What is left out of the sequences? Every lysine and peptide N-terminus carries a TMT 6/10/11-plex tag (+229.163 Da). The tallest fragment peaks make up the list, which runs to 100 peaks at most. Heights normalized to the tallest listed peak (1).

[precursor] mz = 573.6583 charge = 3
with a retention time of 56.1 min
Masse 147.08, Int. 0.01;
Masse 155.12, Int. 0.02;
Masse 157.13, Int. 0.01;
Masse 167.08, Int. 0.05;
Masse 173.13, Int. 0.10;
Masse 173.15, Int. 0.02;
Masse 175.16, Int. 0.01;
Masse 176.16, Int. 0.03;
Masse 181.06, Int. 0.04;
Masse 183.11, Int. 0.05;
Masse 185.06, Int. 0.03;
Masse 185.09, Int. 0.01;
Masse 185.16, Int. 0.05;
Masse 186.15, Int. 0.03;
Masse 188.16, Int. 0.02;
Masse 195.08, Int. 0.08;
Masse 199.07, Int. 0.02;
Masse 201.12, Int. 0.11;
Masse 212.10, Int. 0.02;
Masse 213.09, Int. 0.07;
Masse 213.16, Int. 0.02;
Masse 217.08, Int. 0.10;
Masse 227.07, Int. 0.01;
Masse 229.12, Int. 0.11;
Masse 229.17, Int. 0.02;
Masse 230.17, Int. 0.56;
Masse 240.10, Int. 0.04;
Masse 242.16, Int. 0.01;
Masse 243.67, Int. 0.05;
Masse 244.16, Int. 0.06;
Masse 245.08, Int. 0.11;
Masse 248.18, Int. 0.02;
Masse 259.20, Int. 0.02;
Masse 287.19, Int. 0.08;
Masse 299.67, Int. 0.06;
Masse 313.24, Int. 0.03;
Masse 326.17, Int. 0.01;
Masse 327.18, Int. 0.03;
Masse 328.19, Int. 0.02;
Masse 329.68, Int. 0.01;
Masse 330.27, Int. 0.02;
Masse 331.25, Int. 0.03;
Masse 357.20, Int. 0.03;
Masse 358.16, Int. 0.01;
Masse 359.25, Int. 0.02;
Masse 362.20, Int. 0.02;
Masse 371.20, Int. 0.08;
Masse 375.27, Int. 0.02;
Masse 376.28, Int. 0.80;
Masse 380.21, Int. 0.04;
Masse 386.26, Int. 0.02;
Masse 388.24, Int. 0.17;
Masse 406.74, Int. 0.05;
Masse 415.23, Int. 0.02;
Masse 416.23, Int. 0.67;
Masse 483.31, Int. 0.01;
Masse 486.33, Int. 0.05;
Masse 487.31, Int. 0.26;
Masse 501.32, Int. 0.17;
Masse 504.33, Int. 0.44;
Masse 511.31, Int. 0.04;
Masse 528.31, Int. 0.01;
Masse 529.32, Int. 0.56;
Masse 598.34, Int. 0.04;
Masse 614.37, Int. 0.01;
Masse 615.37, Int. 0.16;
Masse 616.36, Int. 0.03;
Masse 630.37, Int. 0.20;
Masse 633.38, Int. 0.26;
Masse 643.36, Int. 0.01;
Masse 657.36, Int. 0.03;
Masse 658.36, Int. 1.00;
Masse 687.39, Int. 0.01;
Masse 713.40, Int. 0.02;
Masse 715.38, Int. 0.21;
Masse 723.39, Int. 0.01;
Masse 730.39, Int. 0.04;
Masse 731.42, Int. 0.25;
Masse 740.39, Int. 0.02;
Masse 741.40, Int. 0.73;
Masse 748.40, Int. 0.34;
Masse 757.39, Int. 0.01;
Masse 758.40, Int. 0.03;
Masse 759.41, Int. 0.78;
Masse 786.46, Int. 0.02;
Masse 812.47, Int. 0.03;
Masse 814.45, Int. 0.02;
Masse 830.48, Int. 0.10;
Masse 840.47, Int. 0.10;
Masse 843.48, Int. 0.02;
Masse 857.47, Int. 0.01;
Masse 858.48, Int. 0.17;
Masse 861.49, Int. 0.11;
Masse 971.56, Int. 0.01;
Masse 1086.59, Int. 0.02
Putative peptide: GELETVLDEQK
How sure: 99%
Modified residues: only the fixed ones | Monoisotopic mass: 1717.9504 Da | Precursor mass error: +1.6 ppm | Matched intensity: 84% | Cleavages seen: 10 of 10 | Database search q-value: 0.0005 | Protein: p54 protein (p54, O49927) | Protein positions: 249-259 | Species: Pisum sativum | Order taken from the database: none
Fragment ions: 173.13 int(TV-CO); 183.11 int(TV-H2O); 185.16 int(VL-CO); 201.12 int(TV); 213.16 int(VL); 217.08 int(DE-CO); 227.07 int(DE-H2O); 229.12 int(LD); 230.17 cleaved tag; 244.16 y2-NH3++; 245.08 int(DE); 259.20 a1+; 287.19 b1+; 328.19 int(VLD); 358.16 int(LDE); 359.25 y1-NH3+; 376.28 y1+; 388.24 a2+; 416.23 b2+; 486.33 y2-H2O+; 487.31 y2-NH3+; 501.32 a3+; 504.33 y2+; 511.31 b3-H2O+; 529.32 b3+; 615.37 y3-H2O+; 630.37 a4+; 633.38 y3+; 643.36 y9-H2O++; 658.36 b4+; 730.39 y4-H2O+; 731.42 a5+; 741.40 b5-H2O+; 748.40 y4+; 759.41 b5+; 830.48 a6+; 840.47 b6-H2O+; 843.48 y5-H2O+; 858.48 b6+; 861.49 y5+; 971.56 b7+; 1086.59 b8+

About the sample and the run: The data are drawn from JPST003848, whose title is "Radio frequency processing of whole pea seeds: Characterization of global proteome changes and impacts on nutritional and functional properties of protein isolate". The sample was obtained from Lathyrus oleraceus subsp. oleraceus. Sample details: material: seed protein isolate. Peptides were produced with trypsin as the protease. Instrument: Q Exactive, HCD.